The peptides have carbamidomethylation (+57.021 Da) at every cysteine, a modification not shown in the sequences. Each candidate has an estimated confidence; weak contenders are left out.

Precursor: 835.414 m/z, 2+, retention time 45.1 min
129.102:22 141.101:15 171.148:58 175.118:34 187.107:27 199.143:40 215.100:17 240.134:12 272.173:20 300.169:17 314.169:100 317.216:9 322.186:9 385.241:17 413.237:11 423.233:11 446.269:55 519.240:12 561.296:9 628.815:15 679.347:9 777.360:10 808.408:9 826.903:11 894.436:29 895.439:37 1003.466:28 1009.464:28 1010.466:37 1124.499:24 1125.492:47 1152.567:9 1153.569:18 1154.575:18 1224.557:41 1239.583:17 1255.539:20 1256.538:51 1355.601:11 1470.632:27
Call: LWNPRPESEDLTGR
Confidence in the match: 99%
Modified residues: none
Formula: C72H112N22O24
Theoretical neutral mass: 1668.8220 Da
Intensity explained: 25%
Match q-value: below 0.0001
Protein's organism: Mus musculus
Neutral mass: 1668.813 Da
What each peak is:
- y1+ +R, 175.118
- y4+ +LTG, 446.269
- y5+ +D, 561.296
- y9+, 1003.466
- y11++ +PR, 628.815
- b2+ +LW, 300.169
- b10+, 1224.557
- y11-NH3+, 1239.583
- a2+, 272.173
- parent-NH3++, 826.903

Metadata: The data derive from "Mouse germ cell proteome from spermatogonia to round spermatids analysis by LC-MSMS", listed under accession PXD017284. Species: Mus musculus. Sample details: material: male germ cells; fraction: fraction 1. Proteins were digested with trypsin. MS instrument: Q Exactive HF | fragmentation: HCD.